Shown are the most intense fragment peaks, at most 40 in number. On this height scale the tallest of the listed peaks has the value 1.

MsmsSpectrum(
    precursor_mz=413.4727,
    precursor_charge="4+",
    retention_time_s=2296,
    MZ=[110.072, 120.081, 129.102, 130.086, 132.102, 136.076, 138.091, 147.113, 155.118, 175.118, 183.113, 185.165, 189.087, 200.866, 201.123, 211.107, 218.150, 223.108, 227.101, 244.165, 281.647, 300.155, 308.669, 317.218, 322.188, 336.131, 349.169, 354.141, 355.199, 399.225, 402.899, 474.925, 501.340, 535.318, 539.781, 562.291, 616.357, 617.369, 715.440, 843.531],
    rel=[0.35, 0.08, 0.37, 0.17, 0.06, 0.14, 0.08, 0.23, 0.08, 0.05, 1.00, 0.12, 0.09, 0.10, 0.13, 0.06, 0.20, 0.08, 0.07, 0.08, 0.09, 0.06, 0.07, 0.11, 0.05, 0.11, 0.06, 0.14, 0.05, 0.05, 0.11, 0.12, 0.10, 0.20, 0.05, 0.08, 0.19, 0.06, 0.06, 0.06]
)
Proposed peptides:
- EVSEHPEKVDALVAK (99%)
Mods: none
Formula: C72H119N19O25
Monoisotopic mass: 1649.8625 Da
Mass error: -0.5 ppm
Intensity explained: 50%
Measured neutral mass: 1649.862 Da
Identified fragments:
129.102: y1-H2O
110.072: immonium H
147.113: y1
535.318: y10^2
218.150: y2
130.086: y1-NH3
354.141: internal-SEH
201.123: a2
474.925: y13^3
402.899: y11^3
317.218: y3
336.131: internal-SEH-H2O
501.340: y5
300.155: internal-DAL
211.107: b2-H2O
843.531: y8
715.440: y7
355.199: internal-PEK
399.225: internal-VDAL

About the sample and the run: Sampled organism(s): Tenebrio molitor. Experimental condition: material: ovary; time: 1 days post-eclosion. Enzyme used for proteolysis: trypsin. Instrument: Q Exactive HF (fragmentation by HCD).